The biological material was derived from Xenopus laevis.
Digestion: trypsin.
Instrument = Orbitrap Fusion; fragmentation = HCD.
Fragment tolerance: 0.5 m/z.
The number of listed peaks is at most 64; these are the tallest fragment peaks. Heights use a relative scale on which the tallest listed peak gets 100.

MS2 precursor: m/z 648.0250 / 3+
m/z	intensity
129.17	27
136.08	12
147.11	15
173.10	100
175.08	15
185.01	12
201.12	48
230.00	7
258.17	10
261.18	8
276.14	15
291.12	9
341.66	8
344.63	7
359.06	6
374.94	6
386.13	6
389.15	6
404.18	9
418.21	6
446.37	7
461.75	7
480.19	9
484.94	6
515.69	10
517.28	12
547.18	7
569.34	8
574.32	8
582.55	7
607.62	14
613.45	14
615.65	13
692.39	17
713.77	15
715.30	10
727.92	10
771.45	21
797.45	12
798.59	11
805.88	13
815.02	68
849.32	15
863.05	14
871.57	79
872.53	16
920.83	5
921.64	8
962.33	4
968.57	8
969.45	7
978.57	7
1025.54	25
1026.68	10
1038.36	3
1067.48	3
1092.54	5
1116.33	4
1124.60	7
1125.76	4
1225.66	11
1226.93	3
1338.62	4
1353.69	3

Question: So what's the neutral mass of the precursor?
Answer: In daltons, 1941.053, from (m/z − 1.00728) × 3.

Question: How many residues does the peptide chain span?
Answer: 20 amino acid residues.

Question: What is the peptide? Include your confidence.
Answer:
#1 SILSSASATVGHGISAVKEK - firm, 99%

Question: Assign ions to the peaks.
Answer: 173.10 = a2; 871.57 = y18^2; 815.02 = y17^2; 201.12 = b2; 129.17 = y1-18; 1025.54 = y10; 771.45 = y16^2; 692.39 = y14^2; 147.11 = y1; 276.14 = y2; 613.45 = y12^2; 805.88 = y17-18^2; 1225.66 = y12; 727.92 = y15^2; 258.17 = y2-18; 1026.68 = y10 isotope; 404.18 = y3; 968.57 = y9; 574.32 = y5; 1124.60 = y11; 386.13 = y3-18; 1125.76 = y11 isotope

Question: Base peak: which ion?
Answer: m/z 173.10 is labelled a2, which refers to the first 2 residues (SI), charge 1+, minus CO.

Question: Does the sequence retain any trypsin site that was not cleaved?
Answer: 1 found, after K18.

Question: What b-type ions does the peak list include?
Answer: b2.